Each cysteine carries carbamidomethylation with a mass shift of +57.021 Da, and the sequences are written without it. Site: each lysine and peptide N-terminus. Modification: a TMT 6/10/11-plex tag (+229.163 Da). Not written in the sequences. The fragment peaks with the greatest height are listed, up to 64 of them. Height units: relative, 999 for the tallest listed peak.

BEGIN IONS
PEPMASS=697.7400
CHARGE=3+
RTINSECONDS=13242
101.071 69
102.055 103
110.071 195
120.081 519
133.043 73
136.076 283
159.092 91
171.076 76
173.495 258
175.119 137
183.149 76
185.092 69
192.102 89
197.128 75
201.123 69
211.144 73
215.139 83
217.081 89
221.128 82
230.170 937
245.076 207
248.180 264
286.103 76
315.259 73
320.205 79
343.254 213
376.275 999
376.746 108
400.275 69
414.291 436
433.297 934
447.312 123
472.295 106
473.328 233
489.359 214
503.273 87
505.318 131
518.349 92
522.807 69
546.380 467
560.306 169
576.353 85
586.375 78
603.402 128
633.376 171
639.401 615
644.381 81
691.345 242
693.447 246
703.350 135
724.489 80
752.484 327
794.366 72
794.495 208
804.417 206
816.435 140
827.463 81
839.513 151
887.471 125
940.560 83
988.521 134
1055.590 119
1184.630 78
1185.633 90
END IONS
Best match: IAPQLSTDELTFLGK
Probability: 0.99
Not ruled out: none in contention
Modified residues: only the fixed ones
Molecular formula: C90[13C]8H161N19[15N]2O28
Precursor error: -2.3 ppm
Explained intensity: 59%
Bond coverage: 13 of 14
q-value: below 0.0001
Observed mass: 2090.198 Da
Order taken from the database: P3-Q4
Peaks accounted for: [(376.275, "y1"), (230.170, "whole tag"), (433.297, "y2"), (639.401, "b4"), (120.081, "F immonium"), (546.380, "y3"), (414.291, "b2"), (752.484, "b5"), (693.447, "y4"), (343.254, "b1"), (794.495, "y5"), (245.076, "int DE"), (839.513, "b6"), (1055.590, "b8"), (102.055, "E immonium"), (1185.633, "b9 isotope"), (217.081, "int TD"), (215.139, "int LT"), (940.560, "b7"), (724.489, "a5"), (1184.630, "b9"), (197.128, "int LT-H2O"), (315.259, "a1"), (101.071, "Q immonium"), (201.123, "int LS")]

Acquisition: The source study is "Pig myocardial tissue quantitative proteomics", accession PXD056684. This sample is of Sus scrofa domesticus origin. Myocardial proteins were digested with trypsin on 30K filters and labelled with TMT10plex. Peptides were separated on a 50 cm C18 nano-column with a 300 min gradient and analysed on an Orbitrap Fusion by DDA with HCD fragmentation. Sample conditions: strain: Large White; material: myocardial tissue. Enzyme: trypsin. Measured on Orbitrap Fusion (HCD).